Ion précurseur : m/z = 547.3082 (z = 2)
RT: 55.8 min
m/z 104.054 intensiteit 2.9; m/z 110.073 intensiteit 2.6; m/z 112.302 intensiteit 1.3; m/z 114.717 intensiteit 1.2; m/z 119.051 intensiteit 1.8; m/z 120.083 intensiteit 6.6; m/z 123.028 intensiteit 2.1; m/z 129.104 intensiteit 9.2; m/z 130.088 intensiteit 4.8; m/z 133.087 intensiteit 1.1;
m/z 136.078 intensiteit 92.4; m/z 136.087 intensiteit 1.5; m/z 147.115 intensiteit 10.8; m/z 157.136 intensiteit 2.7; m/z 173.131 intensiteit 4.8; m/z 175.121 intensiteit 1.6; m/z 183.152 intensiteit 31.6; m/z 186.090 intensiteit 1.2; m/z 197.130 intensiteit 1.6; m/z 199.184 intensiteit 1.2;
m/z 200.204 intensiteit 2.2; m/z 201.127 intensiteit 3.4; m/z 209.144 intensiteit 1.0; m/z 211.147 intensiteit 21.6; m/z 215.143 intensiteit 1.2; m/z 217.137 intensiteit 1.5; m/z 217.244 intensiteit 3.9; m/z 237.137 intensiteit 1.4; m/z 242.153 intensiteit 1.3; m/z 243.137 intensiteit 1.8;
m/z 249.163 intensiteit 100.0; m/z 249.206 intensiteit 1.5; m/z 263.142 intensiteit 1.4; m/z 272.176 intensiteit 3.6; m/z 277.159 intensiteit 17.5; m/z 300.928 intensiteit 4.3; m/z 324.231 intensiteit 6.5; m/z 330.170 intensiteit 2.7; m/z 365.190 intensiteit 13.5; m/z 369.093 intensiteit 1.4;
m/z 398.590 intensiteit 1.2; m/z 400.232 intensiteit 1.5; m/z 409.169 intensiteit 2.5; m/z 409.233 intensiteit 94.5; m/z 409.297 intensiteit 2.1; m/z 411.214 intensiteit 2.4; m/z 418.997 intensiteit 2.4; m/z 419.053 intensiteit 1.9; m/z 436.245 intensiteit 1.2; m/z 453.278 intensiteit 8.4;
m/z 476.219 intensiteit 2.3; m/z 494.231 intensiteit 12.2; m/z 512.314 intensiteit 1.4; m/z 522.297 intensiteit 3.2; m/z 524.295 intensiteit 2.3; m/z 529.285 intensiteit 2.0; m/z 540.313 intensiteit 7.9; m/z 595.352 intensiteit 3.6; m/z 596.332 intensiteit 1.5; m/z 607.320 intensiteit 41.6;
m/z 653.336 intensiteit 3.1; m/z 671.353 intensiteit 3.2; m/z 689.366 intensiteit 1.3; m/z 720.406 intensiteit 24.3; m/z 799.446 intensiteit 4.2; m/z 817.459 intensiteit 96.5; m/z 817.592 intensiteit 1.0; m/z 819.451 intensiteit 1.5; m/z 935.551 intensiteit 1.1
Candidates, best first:
* YLPLLESMK (confidence 99%)
Modified residues: none | Elemental formula: C51H84N10O14S | Explained intensity: 87% | Bond coverage: 6 of 8 | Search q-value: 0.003 | Source protein: Type III restriction-modification system DNA endonuclease res (hsdR, A0A1Z5AXF8) | Species: Carnobacterium maltaromaticum | Residues whose order the peaks leave open: Y1-L2, S7-M8
Peak annotations:
m/z 147.115: y1
m/z 365.190: y3
m/z 494.231: y4
m/z 607.320: y5
m/z 720.406: y6
m/z 817.459: y7
m/z 409.233: y7 2+
m/z 277.159: b2
m/z 129.104: y1-H2O
m/z 130.088: y1-NH3
m/z 476.219: y4-H2O
m/z 799.446: y7-H2O
m/z 400.232: y7-H2O 2+
m/z 249.163: a2
m/z 183.152: int LP-CO
m/z 211.147: int LP
m/z 215.143: int LE-CO
m/z 243.137: int LE
m/z 324.231: int LPL
m/z 330.170: int LES
m/z 453.278: int PLLE
m/z 540.313: int PLLES
m/z 671.353: int PLLESM
m/z 104.054: imm(M)
m/z 136.078: imm(Y)

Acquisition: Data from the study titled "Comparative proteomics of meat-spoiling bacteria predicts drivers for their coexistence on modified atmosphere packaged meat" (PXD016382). Sample details: material: bacterial cells; medium: meat simulation medium; time: exponential growth phase. The enzyme used for digestion was trypsin. MS/MS on Q Exactive HF-X, fragmentation by HCD.